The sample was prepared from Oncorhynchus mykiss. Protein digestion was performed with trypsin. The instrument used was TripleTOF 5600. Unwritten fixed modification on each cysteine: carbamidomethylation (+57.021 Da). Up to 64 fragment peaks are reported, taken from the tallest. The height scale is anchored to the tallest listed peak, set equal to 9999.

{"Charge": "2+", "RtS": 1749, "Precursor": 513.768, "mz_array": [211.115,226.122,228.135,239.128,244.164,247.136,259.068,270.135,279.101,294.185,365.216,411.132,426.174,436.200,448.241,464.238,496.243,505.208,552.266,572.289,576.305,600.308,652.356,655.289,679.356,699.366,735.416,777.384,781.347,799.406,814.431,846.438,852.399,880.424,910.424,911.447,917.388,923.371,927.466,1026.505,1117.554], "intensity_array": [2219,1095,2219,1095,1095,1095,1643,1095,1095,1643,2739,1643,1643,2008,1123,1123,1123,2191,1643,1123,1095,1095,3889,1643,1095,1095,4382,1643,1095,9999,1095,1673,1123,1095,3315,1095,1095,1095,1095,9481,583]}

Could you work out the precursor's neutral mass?
1025.521 Da, which is the difference m/z − 1.00728 multiplied by 2.

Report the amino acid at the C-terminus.
The residue is lysine (K).

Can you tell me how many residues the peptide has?
It has 9 residues.

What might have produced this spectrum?
VQM(+15.99)STVAFK
Estimated probability: 99%

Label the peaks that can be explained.
228.14 b2, 294.19 y2, 365.22 y3, 464.24 y8++, 652.36 y6, 799.41 y7, 880.42 b8, 910.42 y8-NH3, 927.47 y8